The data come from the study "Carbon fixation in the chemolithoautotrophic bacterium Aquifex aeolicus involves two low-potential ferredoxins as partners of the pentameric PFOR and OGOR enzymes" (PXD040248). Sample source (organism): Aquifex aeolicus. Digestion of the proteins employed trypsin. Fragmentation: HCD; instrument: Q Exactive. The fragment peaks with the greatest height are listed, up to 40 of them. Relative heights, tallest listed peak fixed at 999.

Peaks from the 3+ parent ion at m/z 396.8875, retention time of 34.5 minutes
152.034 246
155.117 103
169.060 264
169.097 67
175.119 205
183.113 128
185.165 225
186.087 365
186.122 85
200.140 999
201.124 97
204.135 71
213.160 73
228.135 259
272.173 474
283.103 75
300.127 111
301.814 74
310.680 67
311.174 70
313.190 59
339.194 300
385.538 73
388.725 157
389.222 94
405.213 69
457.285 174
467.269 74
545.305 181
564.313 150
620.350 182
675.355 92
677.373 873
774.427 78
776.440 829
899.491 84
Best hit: GQNIVGYK[Carbamidomethyl]PR, probability 90%
PTMs: carbamidomethylation on K8 | Formula: C52H85N17O15 | Monoisotopic mass: 1187.6411 Da | Matched intensity: 75% | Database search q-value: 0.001 | Source protein: Pyruvate carboxylase c-terminal domain (pycA, O67484) | Protein positions: 107-116 | Species: Aquifex aeolicus | Measured neutral mass: 1187.641 Da | Residues the ladder does not order: G1-Q2
Fragment matches: 169.060 (b2-NH3), 175.119 (y1), 185.165 (internal IV-CO), 186.087 (b2), 200.140 (internal NI-CO), 213.160 (internal IV), 228.135 (internal NI), 272.173 (y2), 283.103 (b3-NH3), 300.127 (b3), 310.680 (y4++), 339.194 (y5++), 388.725 (y6++), 457.285 (y3), 620.350 (y4), 677.373 (y5), 776.440 (y6)